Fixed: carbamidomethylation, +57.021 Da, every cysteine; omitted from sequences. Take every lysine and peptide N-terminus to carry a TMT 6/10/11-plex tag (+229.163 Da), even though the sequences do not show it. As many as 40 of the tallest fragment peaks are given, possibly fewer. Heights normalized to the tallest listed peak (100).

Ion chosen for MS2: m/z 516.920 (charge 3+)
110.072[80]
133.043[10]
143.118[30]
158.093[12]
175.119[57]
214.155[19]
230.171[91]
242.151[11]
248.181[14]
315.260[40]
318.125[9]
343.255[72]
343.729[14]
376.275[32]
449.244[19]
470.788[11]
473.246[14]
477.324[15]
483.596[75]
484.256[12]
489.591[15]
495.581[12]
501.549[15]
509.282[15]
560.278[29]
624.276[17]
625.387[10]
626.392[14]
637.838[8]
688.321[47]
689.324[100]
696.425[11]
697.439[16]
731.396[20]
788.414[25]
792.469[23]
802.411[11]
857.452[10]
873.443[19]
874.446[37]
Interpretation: VTWDGHSGSM(ox)AR
Confidence in the match: 0.90
Theoretical neutral mass: 1547.7354 Da; Share of listed intensity explained: 32%; Bonds covered: 4 of 11; Measured neutral mass: 1547.738 Da
Annotated peaks: {"y1": 175.119, "y6": 624.276, "b4": 731.396, "b5": 788.414, "y1-NH3": 158.093, "y5-CH4SO": 473.246, "y6-CH4SO": 560.278, "imm. H": 110.072, "intact tag": 230.171}

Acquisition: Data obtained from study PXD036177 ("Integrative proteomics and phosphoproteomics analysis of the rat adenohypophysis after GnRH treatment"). Sample origin: Rattus norvegicus. Conditions of this sample: material: adenohypophysis; multiplexed conditions: negative control and GnRH (gonadorelin) treated. enzyme=trypsin. Measured on Q Exactive HF (HCD).